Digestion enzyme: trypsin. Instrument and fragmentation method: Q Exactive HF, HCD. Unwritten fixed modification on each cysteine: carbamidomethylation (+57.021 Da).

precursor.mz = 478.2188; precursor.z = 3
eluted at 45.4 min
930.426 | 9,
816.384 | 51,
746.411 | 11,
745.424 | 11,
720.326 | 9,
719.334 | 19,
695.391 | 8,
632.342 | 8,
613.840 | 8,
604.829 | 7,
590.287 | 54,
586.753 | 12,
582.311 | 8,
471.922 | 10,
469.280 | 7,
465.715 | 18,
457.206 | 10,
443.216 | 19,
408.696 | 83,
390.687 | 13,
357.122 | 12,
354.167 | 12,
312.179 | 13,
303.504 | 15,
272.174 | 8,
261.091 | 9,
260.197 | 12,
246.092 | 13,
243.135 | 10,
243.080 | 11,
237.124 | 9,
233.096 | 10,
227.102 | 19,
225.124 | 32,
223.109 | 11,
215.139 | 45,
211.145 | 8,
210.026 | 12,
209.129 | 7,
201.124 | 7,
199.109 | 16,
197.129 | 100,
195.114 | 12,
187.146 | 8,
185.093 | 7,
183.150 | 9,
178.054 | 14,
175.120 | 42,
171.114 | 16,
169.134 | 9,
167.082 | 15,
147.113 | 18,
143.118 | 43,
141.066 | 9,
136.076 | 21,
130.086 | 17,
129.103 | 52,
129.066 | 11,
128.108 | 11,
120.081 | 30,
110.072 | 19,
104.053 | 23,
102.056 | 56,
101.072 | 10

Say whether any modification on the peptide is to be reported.
No modification to report.

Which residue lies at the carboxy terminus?
R = arginine.

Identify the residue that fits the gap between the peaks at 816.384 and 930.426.
Observed 114.042, residue mass 114.043, matched to asparagine (N).

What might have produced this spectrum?
ELEMNPEFMHR (prob. 0.99)

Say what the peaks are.
a1 = 102.056, immonium M = 104.053, immonium H = 110.072, immonium F = 120.081, y1 = 175.120, internal PE-CO = 199.109, a2 = 215.139, b2-H2O = 225.124, internal PE = 227.102, internal EM-CO = 233.096, internal EM-H2O = 243.080, b2 = 243.135, internal MN = 246.092, internal EM = 261.091, y2 = 312.179, b3-H2O = 354.167, y6²⁺ = 408.696, y3 = 443.216, y7-NH3²⁺ = 457.206, y7²⁺ = 465.715, y9-H2O²⁺ = 586.753, y4 = 590.287, y5 = 719.334, y6 = 816.384, y7 = 930.426

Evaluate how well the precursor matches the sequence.
Compared with the calculated m/z (478.2164), the error amounts to +4.9 ppm.

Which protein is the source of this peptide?
Fe-S cluster assembly ATP-binding protein (DFP98_102299, A0A3D9KPG5, Cohnella phaseoli), residues 131 to 141 (shared; other genes: 1).